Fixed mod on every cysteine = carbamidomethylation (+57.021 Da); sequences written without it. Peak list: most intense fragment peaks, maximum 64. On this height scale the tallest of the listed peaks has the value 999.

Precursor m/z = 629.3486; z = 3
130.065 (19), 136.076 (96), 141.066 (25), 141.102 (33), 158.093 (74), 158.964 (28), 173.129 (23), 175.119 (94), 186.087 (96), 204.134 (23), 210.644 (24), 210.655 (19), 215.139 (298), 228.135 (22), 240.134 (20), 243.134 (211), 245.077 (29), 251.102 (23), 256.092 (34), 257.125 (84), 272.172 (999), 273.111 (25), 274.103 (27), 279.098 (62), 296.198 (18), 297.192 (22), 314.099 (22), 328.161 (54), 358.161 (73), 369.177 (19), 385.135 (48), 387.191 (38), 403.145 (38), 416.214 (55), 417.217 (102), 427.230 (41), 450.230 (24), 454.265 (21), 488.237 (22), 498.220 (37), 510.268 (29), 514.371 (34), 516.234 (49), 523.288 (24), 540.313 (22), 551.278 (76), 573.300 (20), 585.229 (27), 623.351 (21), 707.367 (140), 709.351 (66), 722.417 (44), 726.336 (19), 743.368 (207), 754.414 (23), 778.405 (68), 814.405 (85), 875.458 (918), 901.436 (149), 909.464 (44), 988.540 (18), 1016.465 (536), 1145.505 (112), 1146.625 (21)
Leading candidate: NAAAVLTVGTLPAGVTSTSR (confidence 0.99)
Matched intensity: 31%
Protein match: Putative Surface associated S-layer protein (NCAV_0187, A0A2K5AP30)
Taxon: Candidatus Nitrosocaldus
Precursor neutral mass: 1885.024 Da
Residues whose order the peaks leave open: N1-A2, T7-T10, G14-V15, S17-S19
Peak identities:
130.065 19 ?
136.076 96 ?
141.066 25 ?
141.102 33 ?
158.093 74 a(2)
158.964 28 ?
173.129 23 ?
175.119 94 y(1)
186.087 96 b(2)
204.134 23 ?
210.644 24 ?
210.655 19 ?
215.139 298 ?
228.135 22 int. AGV
240.134 20 ?
243.134 211 ?
245.077 29 ?
251.102 23 ?
256.092 34 ?
257.125 84 b(3)
272.172 999 ?
273.111 25 ?
274.103 27 ?
279.098 62 ?
296.198 18 ?
297.192 22 ?
314.099 22 ?
328.161 54 b(4)
358.161 73 ?
369.177 19 ?
385.135 48 ?
387.191 38 ?
403.145 38 ?
416.214 55 ?
417.217 102 ?
427.230 41 b(5)
450.230 24 y(4)
454.265 21 ?
488.237 22 ?
498.220 37 ?
510.268 29 ?
514.371 34 ?
516.234 49 ?
523.288 24 b(6)-NH3
540.313 22 b(6)
551.278 76 y(5)
573.300 20 ?
585.229 27 ?
623.351 21 ?
707.367 140 y(7)
709.351 66 ?
722.417 44 b(8)-H2O
726.336 19 ?
743.368 207 ?
754.414 23 ?
778.405 68 y(8)
814.405 85 ?
875.458 918 y(9)
901.436 149 ?
909.464 44 ?
988.540 18 y(10)
1016.465 536 ?
1145.505 112 ?
1146.625 21 ?

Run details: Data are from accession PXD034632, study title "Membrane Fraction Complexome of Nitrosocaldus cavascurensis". Sample from Candidatus Nitrosocaldus cavascurensis. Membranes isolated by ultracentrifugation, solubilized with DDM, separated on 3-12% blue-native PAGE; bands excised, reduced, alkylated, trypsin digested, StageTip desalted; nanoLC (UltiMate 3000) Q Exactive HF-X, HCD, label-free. Conditions of this sample: material: cell membrane fraction; medium: freshwater medium with 1 mM ammonium chloride and 1 mM pyruvate; setting: bioreactor batch culture at 68 °C, pH 7.0; extract: n-dodecyl-beta-D-maltoside solubilized membrane proteins, blue-native PAGE gel bands. Proteolysis: trypsin. Fragments with a clear isotope pattern were recalculated as singly charged ions.